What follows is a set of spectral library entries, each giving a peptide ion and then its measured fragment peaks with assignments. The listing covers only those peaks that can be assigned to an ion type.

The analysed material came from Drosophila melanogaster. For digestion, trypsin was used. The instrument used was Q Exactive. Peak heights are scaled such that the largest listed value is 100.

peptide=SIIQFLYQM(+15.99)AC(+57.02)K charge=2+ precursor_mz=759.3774
1204.544 13.2 (y9)
1187.512 24.5 (y9-NH3)
1076.494 69.7 (y8)
1012.488 56.1 (y8-CH4SO)
929.421 47.1 (y7)
865.421 45.0 (y7-CH4SO)
816.335 88.3 (y6)
752.336 41.9 (y6-CH4SO)
653.269 22.1 (y5)
636.250 8.1 (y5-NH3)
525.215 22.4 (y4)
461.215 23.3 (y4-CH4SO)
442.266 16.4 (b4)
389.218 24.7 (int IQF)
378.180 19.8 (y3)
314.208 14.5 (b3)
307.143 25.8 (y2)
296.197 6.3 (b3-H2O)
201.123 95.1 (b2)
183.112 7.0 (b2-H2O)
173.128 100.0 (a2)
147.112 21.7 (y1)
136.076 33.2 (immonium Y)
130.086 14.2 (y1-NH3)
120.081 31.4 (immonium F)
101.071 15.4 (immonium Q)
Posterior probability: 99%

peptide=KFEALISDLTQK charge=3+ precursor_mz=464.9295
702.422 7.8 (b6)
691.361 100.0 (y6)
604.328 14.7 (y5)
589.332 94.2 (b5)
489.304 22.0 (y4)
476.248 14.5 (b4)
376.217 28.2 (y3)
348.156 12.6 (int FEA)
275.169 4.6 (y2)
258.145 20.6 (y2-NH3)
257.162 6.8 (y2-H2O)
147.112 34.3 (y1)
130.086 7.3 (y1-NH3)
129.102 42.2 (y1-H2O)
120.081 46.5 (immonium F)
Posterior probability: 99%

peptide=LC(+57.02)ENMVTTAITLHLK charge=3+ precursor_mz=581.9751
997.589 100.0 (y9)
896.543 51.3 (y8)
795.503 55.2 (y7)
724.461 57.6 (y6)
648.242 71.5 (b5)
611.385 87.5 (y5)
404.121 25.5 (int C(+57.02)EN)
397.255 30.0 (y3)
274.121 18.5 (b2)
260.196 30.4 (y2)
246.126 25.6 (a2)
147.113 44.2 (y1)
130.086 45.2 (y1-NH3)
129.103 65.5 (y1-H2O)
110.071 52.9 (immonium H)
104.053 12.1 (immonium M)
102.056 11.4 (immonium E)
Posterior probability: 99%

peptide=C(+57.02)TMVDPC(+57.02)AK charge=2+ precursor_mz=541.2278
820.372 22.1 (y7)
689.330 17.5 (y6)
590.264 14.2 (y5)
475.234 100.0 (y4)
393.126 10.2 (b3)
378.179 8.1 (y3)
375.115 12.8 (b3-H2O)
329.128 5.7 (int PC(+57.02)A)
262.085 19.1 (b2)
244.076 13.8 (b2-H2O)
234.090 22.1 (a2)
147.112 9.7 (y1)
133.043 14.2 (a1)
130.086 3.1 (y1-NH3)
129.102 9.1 (y1-H2O)
Posterior probability: 99%